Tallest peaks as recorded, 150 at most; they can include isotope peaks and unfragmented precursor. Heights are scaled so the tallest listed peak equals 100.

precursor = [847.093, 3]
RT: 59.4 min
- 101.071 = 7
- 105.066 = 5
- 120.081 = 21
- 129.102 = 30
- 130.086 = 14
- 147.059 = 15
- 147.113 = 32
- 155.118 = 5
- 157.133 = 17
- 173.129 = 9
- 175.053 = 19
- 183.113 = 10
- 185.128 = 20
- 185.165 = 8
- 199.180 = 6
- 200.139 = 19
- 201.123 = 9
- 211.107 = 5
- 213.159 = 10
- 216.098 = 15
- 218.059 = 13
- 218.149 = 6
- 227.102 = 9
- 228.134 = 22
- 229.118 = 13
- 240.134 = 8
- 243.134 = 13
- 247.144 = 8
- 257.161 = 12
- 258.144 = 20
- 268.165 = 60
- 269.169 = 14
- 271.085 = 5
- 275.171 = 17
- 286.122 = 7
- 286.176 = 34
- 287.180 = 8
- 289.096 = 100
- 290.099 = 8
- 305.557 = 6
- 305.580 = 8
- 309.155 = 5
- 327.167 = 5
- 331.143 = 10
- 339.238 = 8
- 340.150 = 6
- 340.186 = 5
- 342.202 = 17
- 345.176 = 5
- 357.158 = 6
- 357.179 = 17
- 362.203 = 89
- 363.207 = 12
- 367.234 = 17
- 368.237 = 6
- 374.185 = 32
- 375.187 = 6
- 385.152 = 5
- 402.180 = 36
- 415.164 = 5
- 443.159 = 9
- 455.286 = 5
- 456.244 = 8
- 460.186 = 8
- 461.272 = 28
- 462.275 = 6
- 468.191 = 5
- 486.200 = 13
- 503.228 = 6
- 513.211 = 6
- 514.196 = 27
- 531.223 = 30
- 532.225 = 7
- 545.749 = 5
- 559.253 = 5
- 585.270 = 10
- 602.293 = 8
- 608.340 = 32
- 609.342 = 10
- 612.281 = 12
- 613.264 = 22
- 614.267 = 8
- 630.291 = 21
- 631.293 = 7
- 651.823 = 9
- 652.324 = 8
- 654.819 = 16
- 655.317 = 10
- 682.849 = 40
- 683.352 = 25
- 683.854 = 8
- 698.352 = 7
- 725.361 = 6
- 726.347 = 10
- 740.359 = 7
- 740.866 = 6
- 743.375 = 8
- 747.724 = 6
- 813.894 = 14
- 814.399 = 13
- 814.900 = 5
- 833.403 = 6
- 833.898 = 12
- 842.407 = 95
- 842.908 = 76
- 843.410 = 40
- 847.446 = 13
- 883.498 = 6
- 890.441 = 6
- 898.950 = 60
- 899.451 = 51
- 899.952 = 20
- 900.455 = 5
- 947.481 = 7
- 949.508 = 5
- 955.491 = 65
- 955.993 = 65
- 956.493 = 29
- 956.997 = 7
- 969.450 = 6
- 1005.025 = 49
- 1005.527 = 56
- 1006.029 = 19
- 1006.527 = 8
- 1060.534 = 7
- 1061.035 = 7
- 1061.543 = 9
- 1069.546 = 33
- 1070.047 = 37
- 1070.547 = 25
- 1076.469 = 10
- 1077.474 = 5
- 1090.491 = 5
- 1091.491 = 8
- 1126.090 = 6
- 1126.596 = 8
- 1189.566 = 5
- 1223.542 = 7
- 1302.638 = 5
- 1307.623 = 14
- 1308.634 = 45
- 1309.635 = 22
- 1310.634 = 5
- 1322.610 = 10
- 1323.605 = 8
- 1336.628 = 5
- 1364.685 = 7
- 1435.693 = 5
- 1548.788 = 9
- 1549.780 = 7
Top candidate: ACNLEVILGFDGSRDQNVFVSQK (0.99)
PTMs: none; Calculated mass: 2538.2537 Da; Intensity explained: 75%; Cleavages seen: 16 of 22; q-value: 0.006; Observed mass: 2538.257 Da
Marked peaks: 147.113 is y1 +K; 275.171 is y2 +Q; 362.203 is y3 +S; 461.272 is y4 +V; 608.340 is y5 +F; 949.508 is y8 +QNV; 1364.685 is y12; 682.849 is y12^2; 740.359 is y13^2 +D; 813.894 is y14^2 +F; 842.407 is y15^2 +G; 898.950 is y16^2 +L; 955.491 is y17^2 +I; 1005.025 is y18^2 +V; 1069.546 is y19^2 +E; 1126.090 is y20^2 +L; 175.053 is b2 +AC; 289.096 is b3 +N; 402.180 is b4 +L; 531.223 is b5 +E; 630.291 is b6 +V; 743.375 is b7 +I; 129.102 is y1-H2O; 130.086 is y1-NH3; 257.161 is y2-H2O; 258.144 is y2-NH3; 345.176 is y3-NH3; 833.403 is y15-H2O^2; 833.898 is y15-NH3^2; 890.441 is y16-NH3^2; 271.085 is b3-H2O; 385.152 is b4-NH3; 513.211 is b5-H2O; 514.196 is b5-NH3; 612.281 is b6-H2O; 613.264 is b6-NH3; 725.361 is b7-H2O; 726.347 is b7-NH3; 147.059 is a2; 374.185 is a4; 503.228 is a5; 602.293 is a6; 185.165 is int. VI-CO; 200.139 is int. NL-CO; 201.123 is int. EV-CO; 211.107 is int. EV-H2O; 213.159 is int. VI; 216.098 is int. SQ; 218.059 is int. CN; 228.134 is int. NL; 229.118 is int. EV; 243.134 is int. LE; 247.144 is int. VF; 331.143 is int. CNL; 342.202 is int. LEV; 357.179 is int. NLE; 455.286 is int. LEVI; 456.244 is int. NLEV; 460.186 is int. CNLE; 101.071 is imm Q; 120.081 is imm F; 290.099 is b3 isotope; 363.207 is y3 isotope; 375.187 is a4 isotope; 462.275 is y4 isotope; 532.225 is b5 isotope; 609.342 is y5 isotope; 614.267 is b6-NH3 isotope; 631.293 is b6 isotope; 683.352 is y12^2 isotope; 683.854 is y12^2 2nd isotope; 740.866 is y13^2 isotope; 814.399 is y14^2 isotope; 814.900 is y14^2 2nd isotope; 842.908 is y15^2 isotope; 843.410 is y15^2 2nd isotope; 899.451 is y16^2 isotope; 899.952 is y16^2 2nd isotope; 900.455 is y16^2 3rd isotope; 955.993 is y17^2 isotope; 956.493 is y17^2 2nd isotope; 956.997 is y17^2 3rd isotope; 1005.527 is y18^2 isotope; 1006.029 is y18^2 2nd isotope; 1006.527 is y18^2 3rd isotope; 1070.047 is y19^2 isotope; 1070.547 is y19^2 2nd isotope; 1126.596 is y20^2 isotope

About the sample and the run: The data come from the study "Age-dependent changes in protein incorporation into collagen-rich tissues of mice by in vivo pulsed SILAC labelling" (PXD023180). The sample comes from Mus musculus. Conditions of this sample: treatment: pulsed SILAC heavy lysine diet. Protease used: trypsin. Fragmentation was done with HCD.